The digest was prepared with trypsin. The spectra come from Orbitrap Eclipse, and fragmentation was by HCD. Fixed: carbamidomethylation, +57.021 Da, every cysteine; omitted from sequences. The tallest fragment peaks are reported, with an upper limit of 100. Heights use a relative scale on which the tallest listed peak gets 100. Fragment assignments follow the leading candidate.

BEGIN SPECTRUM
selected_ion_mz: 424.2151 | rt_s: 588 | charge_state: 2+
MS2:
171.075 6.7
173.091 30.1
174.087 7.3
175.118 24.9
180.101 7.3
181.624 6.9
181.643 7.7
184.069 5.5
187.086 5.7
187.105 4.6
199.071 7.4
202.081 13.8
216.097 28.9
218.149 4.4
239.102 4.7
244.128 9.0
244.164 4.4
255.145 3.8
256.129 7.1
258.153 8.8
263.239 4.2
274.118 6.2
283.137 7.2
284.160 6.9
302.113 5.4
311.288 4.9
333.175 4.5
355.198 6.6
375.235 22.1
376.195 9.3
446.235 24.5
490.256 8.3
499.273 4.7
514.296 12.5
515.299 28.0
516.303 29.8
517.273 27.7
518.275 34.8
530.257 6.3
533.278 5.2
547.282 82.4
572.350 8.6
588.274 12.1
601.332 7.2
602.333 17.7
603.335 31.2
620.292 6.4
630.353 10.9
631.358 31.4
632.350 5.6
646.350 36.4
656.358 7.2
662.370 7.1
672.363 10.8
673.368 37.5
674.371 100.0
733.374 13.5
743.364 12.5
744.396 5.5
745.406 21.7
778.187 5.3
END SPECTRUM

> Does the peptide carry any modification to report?
None.

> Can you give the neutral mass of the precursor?
846.416 Da, obtained as 2 × (m/z − 1.00728).

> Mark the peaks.
175.12: y1; 375.24: y3; 490.26: y4; 547.28: y5; 646.35: y6; 733.37: y7; 202.08: b2; 530.26: y5-NH3; 184.07: b2-H2O; 283.14: b3-H2O; 174.09: a2

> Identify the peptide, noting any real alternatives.
NSVGDISR (confidence 99%)
Looks chimeric with: TAASPIER (2+), giving 173.09: b2; 244.13: b3; 514.30: y4; 601.33: y5; 672.36: y6